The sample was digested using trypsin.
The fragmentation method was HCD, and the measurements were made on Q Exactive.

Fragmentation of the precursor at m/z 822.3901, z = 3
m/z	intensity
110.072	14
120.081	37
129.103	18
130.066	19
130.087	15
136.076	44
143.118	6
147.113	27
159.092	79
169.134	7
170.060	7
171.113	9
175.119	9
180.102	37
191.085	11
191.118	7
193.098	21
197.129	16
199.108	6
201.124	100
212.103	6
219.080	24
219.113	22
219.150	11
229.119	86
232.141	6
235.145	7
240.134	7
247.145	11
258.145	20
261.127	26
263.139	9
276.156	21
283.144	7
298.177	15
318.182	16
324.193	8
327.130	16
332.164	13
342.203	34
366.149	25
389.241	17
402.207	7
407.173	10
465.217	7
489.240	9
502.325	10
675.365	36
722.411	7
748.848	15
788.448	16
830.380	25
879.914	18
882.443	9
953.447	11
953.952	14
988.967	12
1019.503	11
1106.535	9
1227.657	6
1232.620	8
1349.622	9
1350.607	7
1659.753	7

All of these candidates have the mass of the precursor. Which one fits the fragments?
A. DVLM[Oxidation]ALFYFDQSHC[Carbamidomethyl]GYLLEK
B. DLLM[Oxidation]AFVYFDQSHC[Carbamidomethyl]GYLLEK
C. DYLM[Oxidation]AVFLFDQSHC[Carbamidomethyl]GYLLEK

Answer: B

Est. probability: 0.99
Identified fragments: y1 (147.113); y2 (276.156); y3 (389.241); y4 (502.325); y6 (722.411); y7 (882.443); y8 (1019.503); y9 (1106.535); y11 (1349.622); y12 2+ (748.848); y13 (1659.753); y13 2+ (830.380); y14 2+ (879.914); y15 2+ (953.447); y16 2+ (988.967); b2 (229.119); b3 (342.203); b4 (489.240); y1-H2O (129.103); y1-NH3 (130.087); y2-H2O (258.145); b3-H2O (324.193); a2 (201.124); internal M[Oxidation]A-CO (191.085); internal AF-CO (191.118); internal M[Oxidation]A (219.080); internal AF (219.113); internal FV-CO (219.150); internal VY-CO (235.145); internal FV (247.145); internal LM[Oxidation] (261.127); internal VY (263.139); internal AFV (318.182); internal LM[Oxidation]A (332.164); internal M[Oxidation]AF (366.149); internal M[Oxidation]AFV (465.217); H immonium (110.072); F immonium (120.081); Y immonium (136.076); y15 2+ M+1 (953.952)